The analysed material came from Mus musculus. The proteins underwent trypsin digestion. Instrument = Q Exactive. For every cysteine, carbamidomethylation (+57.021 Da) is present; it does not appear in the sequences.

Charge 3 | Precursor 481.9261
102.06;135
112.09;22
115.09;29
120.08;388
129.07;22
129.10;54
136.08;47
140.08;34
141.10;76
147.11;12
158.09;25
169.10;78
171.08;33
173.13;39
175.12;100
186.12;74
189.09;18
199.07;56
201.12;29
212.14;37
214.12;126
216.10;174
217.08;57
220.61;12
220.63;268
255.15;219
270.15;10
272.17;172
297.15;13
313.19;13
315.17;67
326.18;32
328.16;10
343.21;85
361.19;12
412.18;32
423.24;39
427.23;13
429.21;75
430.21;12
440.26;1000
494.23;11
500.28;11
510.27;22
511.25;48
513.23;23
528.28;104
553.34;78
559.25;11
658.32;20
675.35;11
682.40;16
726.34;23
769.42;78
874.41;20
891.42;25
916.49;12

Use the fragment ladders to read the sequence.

The precursor sits at m/z 481.9261 with charge 3+, so the neutral mass is 1442.756 Da.

y-ion ladder, read starting at the C-terminus, from H2O plus a proton (19.018):
y1 175.12: +156.10 = R
y2 272.17: +97.05 = P
y3 343.21: +71.04 = A
y4 440.26: +97.05 = P
y5 553.34: +113.08 = L/I
y7 769.42: +216.08 = maybe D + T, or E + S; order not shown
y8 916.49: +147.07 = F
Interval from the last y ion to the full peptide (MH+): 527.27 = a gap, not read here

b ladder from the N-terminus, baseline proton = 1.007:
b2 216.10: +215.09 = maybe N + T, or Q + S; order not shown
b3 315.17: +99.07 = V
b4 429.21: +114.04 = N
b5 528.28: +99.07 = V
b6 675.35: +147.07 = F
b8 891.42: +216.07 = maybe D + T, or E + S; order not shown

Result: [215.09 Da]VNVF[216.07 Da]LPAPR, incomplete where a mass is shown. Mass does not tell L from I, so L stands for either.

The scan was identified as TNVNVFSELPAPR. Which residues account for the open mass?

215.09 = TN (calculated 215.091)
216.07 = SE (calculated 216.075)
The peptide's calculated mass is 1442.752 Da.

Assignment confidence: very high
Fragment matches:
imm E: 102.06
imm R-NH3: 112.09
imm F: 120.08
int(PA-CO): 141.10
y1-NH3+: 158.09
int(PA): 169.10
y1+: 175.12
int(NV-CO): 186.12
int(SE-CO): 189.09
b2-NH3+: 199.07
int(NV): 214.12
b2+: 216.10
int(SE): 217.08
y4++: 220.63
y2-NH3+: 255.15
y2+: 272.17
b3-H2O+: 297.15
int(VNV): 313.19
b3+: 315.17
y3-NH3+: 326.18
int(NVN): 328.16
y3+: 343.21
int(NVF): 361.19
b4-NH3+: 412.18
y4-NH3+: 423.24
int(NVNV): 427.23
b4+: 429.21
y4+: 440.26
a5+: 500.28
b5-H2O+: 510.27
b5-NH3+: 511.25
b5+: 528.28
y5+: 553.34
b6-NH3+: 658.32
b6+: 675.35
y7+: 769.42
b8+: 891.42
y8+: 916.49